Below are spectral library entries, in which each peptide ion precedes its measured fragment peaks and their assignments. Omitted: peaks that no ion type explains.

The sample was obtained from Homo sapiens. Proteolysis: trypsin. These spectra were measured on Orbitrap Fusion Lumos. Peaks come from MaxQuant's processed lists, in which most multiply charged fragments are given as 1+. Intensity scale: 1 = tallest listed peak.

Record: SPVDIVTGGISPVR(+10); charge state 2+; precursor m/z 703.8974
143.118,0.069[int. GI-CO] 157.098,0.091[a2] 171.113,0.046[int. GI] 185.092,0.098[b2]
185.127,0.064[y1] 197.128,0.067[int. PV] 284.160,0.073[b3] 312.156,0.128[int. PVD]
399.189,0.474[b4] 425.240,0.054[int. PVDI] 468.281,0.163[y4] 484.276,0.061[a5]
512.271,0.420[b5] 611.339,0.119[b6] 638.385,0.127[y6] 695.406,0.286[y7]
796.456,0.989[y8] 895.524,1.000[y9] 1008.609,0.281[y10] 1123.635,0.693[y11]
Est. probability: 99%

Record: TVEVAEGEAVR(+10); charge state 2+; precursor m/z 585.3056
173.092,0.093[int. AE-CO] 173.129,0.632[a2] 183.113,0.036[b2-H2O] 185.128,0.103[y1]
201.087,0.025[int. AE] 201.124,0.388[b2] 229.119,0.053[int. VE] 330.167,0.217[b3]
355.234,0.062[y3] 401.240,0.022[a4] 429.236,0.039[b4] 485.247,0.032[y9 2+]
541.298,0.252[y5] 670.341,0.260[y6] 741.378,0.735[y7] 840.446,0.552[y8]
951.476,0.078[y9-H2O] 969.489,1.000[y9]
Est. probability: 99%

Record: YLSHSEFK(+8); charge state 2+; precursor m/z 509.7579
110.071,0.105[Imm-H] 120.081,0.027[Imm-F] 136.076,0.393[Imm-Y] 137.116,0.084[y1-H2O]
155.127,0.081[y1] 173.128,0.064[int. LS-CO] 201.123,0.026[int. LS] 225.099,0.031[int. SH]
249.160,0.408[a2] 277.155,0.111[b2] 302.196,0.151[y2] 328.169,0.034[y5 2+]
362.680,0.024[y6-H2O 2+] 431.239,0.022[y3] 441.175,0.058[int. SHSE] 518.273,0.117[y4]
655.332,0.143[y5] 699.313,0.059[b6-H2O] 717.325,0.100[b6] 742.366,1.000[y6]
855.450,0.288[y7] 864.393,0.053[b7]
Est. probability: 99%

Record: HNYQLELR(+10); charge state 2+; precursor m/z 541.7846
110.071,0.445[Imm-H] 136.076,0.030[Imm-Y] 185.127,0.085[y1] 224.114,0.028[a2]
235.083,0.048[b2-NH3] 242.150,0.072[int. QL] 252.109,0.306[b2] 298.212,0.171[y2]
397.163,0.040[b3-H2O] 415.173,0.039[b3] 427.256,0.030[y3] 532.781,0.047[parent-H2O 2+]
656.316,0.029[b5] 668.398,0.121[y5] 768.333,0.018[b6-NH3] 785.359,0.139[b6]
831.461,0.682[y6] 928.477,0.043[y7-NH3] 945.504,1.000[y7]
Est. probability: 99%